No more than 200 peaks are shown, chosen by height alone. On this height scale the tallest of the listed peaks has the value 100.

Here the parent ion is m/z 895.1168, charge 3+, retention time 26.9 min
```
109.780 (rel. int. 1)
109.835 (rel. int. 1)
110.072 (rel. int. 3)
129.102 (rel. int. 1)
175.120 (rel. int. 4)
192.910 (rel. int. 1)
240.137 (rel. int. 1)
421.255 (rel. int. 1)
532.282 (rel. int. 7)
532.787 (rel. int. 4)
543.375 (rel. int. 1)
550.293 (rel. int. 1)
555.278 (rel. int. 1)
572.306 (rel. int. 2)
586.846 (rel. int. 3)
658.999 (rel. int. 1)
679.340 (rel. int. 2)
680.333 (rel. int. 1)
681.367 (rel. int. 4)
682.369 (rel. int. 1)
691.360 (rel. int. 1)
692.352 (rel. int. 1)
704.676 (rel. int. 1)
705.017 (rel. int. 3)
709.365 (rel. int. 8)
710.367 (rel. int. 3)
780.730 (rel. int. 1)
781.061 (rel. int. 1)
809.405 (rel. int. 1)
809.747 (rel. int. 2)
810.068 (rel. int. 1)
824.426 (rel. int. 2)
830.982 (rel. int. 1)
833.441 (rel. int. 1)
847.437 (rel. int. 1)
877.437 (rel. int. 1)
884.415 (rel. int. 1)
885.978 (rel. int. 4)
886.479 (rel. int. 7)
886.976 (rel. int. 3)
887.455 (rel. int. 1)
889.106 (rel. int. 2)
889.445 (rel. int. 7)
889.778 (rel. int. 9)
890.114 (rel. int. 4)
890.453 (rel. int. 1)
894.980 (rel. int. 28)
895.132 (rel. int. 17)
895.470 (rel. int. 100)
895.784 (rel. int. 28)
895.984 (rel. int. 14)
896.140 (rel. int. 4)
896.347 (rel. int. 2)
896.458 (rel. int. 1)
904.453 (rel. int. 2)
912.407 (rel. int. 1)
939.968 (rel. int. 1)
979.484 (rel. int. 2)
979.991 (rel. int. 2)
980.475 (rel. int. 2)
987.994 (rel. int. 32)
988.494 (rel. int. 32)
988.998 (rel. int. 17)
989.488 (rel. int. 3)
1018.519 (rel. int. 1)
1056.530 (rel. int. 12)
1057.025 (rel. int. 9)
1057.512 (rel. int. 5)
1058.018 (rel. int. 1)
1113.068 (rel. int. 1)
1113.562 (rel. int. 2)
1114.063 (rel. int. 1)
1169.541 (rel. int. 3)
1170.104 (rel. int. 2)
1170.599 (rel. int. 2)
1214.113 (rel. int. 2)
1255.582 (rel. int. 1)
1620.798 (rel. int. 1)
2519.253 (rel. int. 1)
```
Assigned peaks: 110.07 imm H, 175.12 y1, 240.14 b3-H2O, 421.26 y3, 532.28 y8 2+, 532.79 y8 2+ M+1, 550.29 y4, 555.28 b6-NH3, 572.31 b6, 679.34 y5, 681.37 a7, 682.37 a7 M+1, 691.36 b7-H2O, 692.35 b7-NH3, 709.37 b7, 710.37 b7 M+1, 809.41 y21 3+, 877.44 b9, 889.11 parent-H2O 3+, 889.45 parent-NH3 3+, 889.78 parent-NH3 3+ M+1, 890.11 parent-NH3 3+ M+2, 890.45 parent-NH3 3+ M+3, 979.48 y17-NH3 2+, 979.99 y17-NH3 2+ M+1, 987.99 y17 2+, 988.49 y17 2+ M+1, 989.00 y17 2+ M+2, 1018.52 b11-NH3, 1056.53 y18 2+, 1057.03 y18 2+ M+1, 1113.07 y19 2+, 1113.56 y19 2+ M+1, 1114.06 y19 2+ M+2, 1170.10 y20 2+, 1170.60 y20 2+ M+1, 1620.80 b16
Sequence: GSLSNLHPAASLYHGDIRDEEFVR
Certainty: probable
Other contenders: nothing close
Modifications: none
Calculated monoisotopic mass: 2682.3150 Da
Share of listed intensity explained: 42%
Bonds covered: 11 of 23
Observed mass: 2682.329 Da

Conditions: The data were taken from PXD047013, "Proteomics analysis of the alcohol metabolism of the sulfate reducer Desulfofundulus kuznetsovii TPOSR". Species: Desulfofundulus sp. TPOSR. Conditions of this sample: strain: TPOSR (DSM 110707); genome: GCF_011393055.1; material: cells; treatment: lactate (20 mM) as electron donor; time: mid-exponential phase. The protease used was trypsin. Which instrument and fragmentation? Orbitrap Exploris 480 and HCD.